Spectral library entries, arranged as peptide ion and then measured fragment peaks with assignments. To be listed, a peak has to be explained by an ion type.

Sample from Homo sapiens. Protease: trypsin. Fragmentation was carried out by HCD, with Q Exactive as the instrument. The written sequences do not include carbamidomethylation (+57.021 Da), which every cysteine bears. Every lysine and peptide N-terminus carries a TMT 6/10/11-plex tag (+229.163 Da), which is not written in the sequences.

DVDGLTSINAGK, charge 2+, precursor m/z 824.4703
230.170 91 tag ion
345.197 66 b1
376.276 29 y1
416.271 19 a2
433.298 37 y2
444.266 19 b2
487.310 8 y3-NH3
504.335 31 y3
559.293 100 b3
601.351 4 y4-NH3
616.315 30 b4
618.378 35 y4
701.404 24 a5
729.399 35 b5
731.460 14 y5
812.436 8 b6-H2O
815.460 13 p-H2O(2+)
815.962 16 p-NH3(2+)
818.493 23 y6
830.447 18 b6
899.468 16 b7-H2O
917.476 22 b7
919.541 30 y7
1002.568 4 a8
1012.554 11 b8-H2O
1030.564 11 b8
1089.645 35 y9
1144.604 16 b9
1187.653 3 y10-NH3
1204.673 14 y10
1215.644 13 b10
1303.743 14 y11
Estimated confidence: 0.99

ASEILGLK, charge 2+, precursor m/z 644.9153
230.170 100 tag ion
273.212 15 a1
301.208 20 b1
376.276 60 y1
388.238 8 b2
489.286 9 a3
489.359 10 y2
517.282 41 b3
546.381 32 y3
602.371 8 a4
630.367 34 b4
635.910 4 p-H2O(2+)
636.409 5 p-H2O(2+) isotope
659.466 20 y4
743.449 17 b5
772.549 9 y5
800.472 25 b6
913.555 10 b7
988.625 12 y7
Estimated confidence: 0.99

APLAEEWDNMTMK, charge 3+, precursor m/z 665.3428
159.092 100 immonium W
183.148 5 internal PL-CO
201.087 7 internal AE
211.144 6 internal PL
230.077 8 internal DN
230.170 73 tag ion
241.082 7 internal EE-H2O
259.092 8 internal EE
273.212 16 a1
282.181 7 internal PLA
301.207 58 b1
302.114 10 internal WD
376.276 82 y1
398.259 9 b2
411.224 7 internal PLAE
416.155 6 internal WDN
483.349 16 a3
507.316 75 y2
511.344 50 b3
540.265 5 internal PLAEE
554.386 11 a4
582.381 66 b4
590.351 5 y3-H2O
608.364 89 y3
683.428 13 a5
711.424 67 b5
721.392 5 y4-H2O
739.407 18 y4
812.472 18 a6
822.453 4 b6-H2O
836.423 7 y5-NH3
840.466 88 b6
853.446 15 y5
951.448 9 y6-NH3
968.474 11 y6
1141.574 10 b8
Estimated confidence: 0.99

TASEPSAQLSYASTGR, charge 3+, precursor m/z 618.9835
136.076 29 immonium Y
157.097 7 internal PS-CO
158.092 17 y1-NH3
167.082 26 internal PS-H2O
175.119 43 y1
185.092 15 internal PS
200.103 12 internal AQ
215.114 10 y2-NH3
223.108 16 internal SY-CO
230.170 72 tag ion
238.119 11 internal PSA-H2O
251.102 13 internal SY
256.129 7 internal PSA
316.162 8 y3-NH3
322.139 9 internal SYA
331.218 21 b1
333.188 8 y3
384.188 12 internal PSAQ
402.255 28 b2
403.194 9 y4-NH3
420.220 29 y4
471.278 11 b3-H2O
474.235 10 y5-NH3
489.288 38 b3
491.258 41 y5
600.320 20 b4-H2O
654.320 44 y6
715.381 9 b5
723.343 8 y7-H2O
741.353 100 y7
774.422 10 a6
784.404 46 b6-H2O
802.415 42 b6
845.458 10 a7
854.437 48 y8
873.453 25 b7
965.474 9 y9-NH3
982.497 12 y9
1001.509 20 b8
Estimated confidence: 0.99

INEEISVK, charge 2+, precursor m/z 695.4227
230.170 100 tag ion
244.093 5 internal NE
315.260 23 a1
343.255 29 b1
373.136 8 internal NEE
376.276 47 y1
457.297 11 b2
475.344 12 y2
558.346 11 a3
562.376 38 y3
586.340 18 b3
675.461 14 y4
686.412 4 p-H2O(2+)
686.911 7 p-NH3(2+)
687.387 10 a4
715.383 43 b4
786.492 3 y5-H2O
804.503 9 y5
828.468 20 b5
887.505 3 a6
897.491 6 b6-H2O
915.498 18 b6
933.547 6 y6
986.574 4 a7
996.560 7 b7-H2O
1014.569 8 b7
1030.566 3 y7-NH3
1047.590 20 y7
Estimated confidence: 0.99

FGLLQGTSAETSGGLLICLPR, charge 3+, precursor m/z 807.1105
120.081 6 immonium F
159.077 10 internal GT
173.092 6 internal AE-CO
175.119 17 y1
201.087 7 internal AE
228.134 8 internal GGL
230.170 30 tag ion
242.150 7 internal LQ
255.145 30 y2-NH3
272.172 36 y2
274.122 8 internal IC
377.239 10 b1
385.256 15 y3
387.206 9 internal LIC
434.260 24 b2
519.350 18 a3
545.287 44 y4
547.344 100 b3
632.432 9 a4
658.371 54 y5
660.428 88 b4
760.491 9 a5
771.455 49 y6
788.487 62 b5
845.510 30 b6
884.540 12 y7
918.565 10 a7
941.561 24 y8
946.557 25 b7
998.582 50 y9
1015.577 17 b8-H2O
1033.589 16 b8
1085.613 43 y10
1104.625 13 b9
1186.662 32 y11
1233.668 18 b10
1315.706 15 y12
1473.780 6 y14
Estimated confidence: 0.99